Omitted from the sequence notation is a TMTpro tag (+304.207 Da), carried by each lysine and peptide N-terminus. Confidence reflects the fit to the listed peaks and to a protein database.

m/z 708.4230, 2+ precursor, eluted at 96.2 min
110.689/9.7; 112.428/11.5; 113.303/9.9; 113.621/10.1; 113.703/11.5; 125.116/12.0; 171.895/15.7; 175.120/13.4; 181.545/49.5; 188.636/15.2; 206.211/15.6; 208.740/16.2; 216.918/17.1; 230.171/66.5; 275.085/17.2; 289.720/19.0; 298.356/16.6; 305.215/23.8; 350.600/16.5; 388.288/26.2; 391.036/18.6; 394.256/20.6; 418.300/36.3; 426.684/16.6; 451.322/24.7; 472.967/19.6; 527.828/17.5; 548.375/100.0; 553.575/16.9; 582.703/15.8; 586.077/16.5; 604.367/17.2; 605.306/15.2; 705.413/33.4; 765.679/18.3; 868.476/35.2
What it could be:
#1 LGETYPK (almost certain)
Modified residues: only the fixed ones
Precursor mass error: -0.2 ppm
Share of listed intensity explained: 33%
Taxon: Mus musculus
Neutral mass: 1414.831 Da
Order taken from the database: G2-E3
Ions assigned:
110.689/9.7 = none; 112.428/11.5 = none; 113.303/9.9 = none; 113.621/10.1 = none; 113.703/11.5 = none; 125.116/12.0 = none; 171.895/15.7 = none; 175.120/13.4 = none; 181.545/49.5 = none; 188.636/15.2 = none; 206.211/15.6 = none; 208.740/16.2 = none; 216.918/17.1 = none; 230.171/66.5 = none; 275.085/17.2 = none; 289.720/19.0 = none; 298.356/16.6 = none; 305.215/23.8 = whole tag; 350.600/16.5 = none; 388.288/26.2 = none; 391.036/18.6 = none; 394.256/20.6 = none; 418.300/36.3 = b1; 426.684/16.6 = none; 451.322/24.7 = y1; 472.967/19.6 = none; 527.828/17.5 = none; 548.375/100.0 = y2; 553.575/16.9 = none; 582.703/15.8 = none; 586.077/16.5 = none; 604.367/17.2 = b3; 605.306/15.2 = none; 705.413/33.4 = b4; 765.679/18.3 = none; 868.476/35.2 = b5

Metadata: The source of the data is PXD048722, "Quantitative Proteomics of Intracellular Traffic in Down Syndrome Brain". This one is from Mus musculus. The digest was prepared with trypsin. Note that the instrument was Orbitrap Fusion.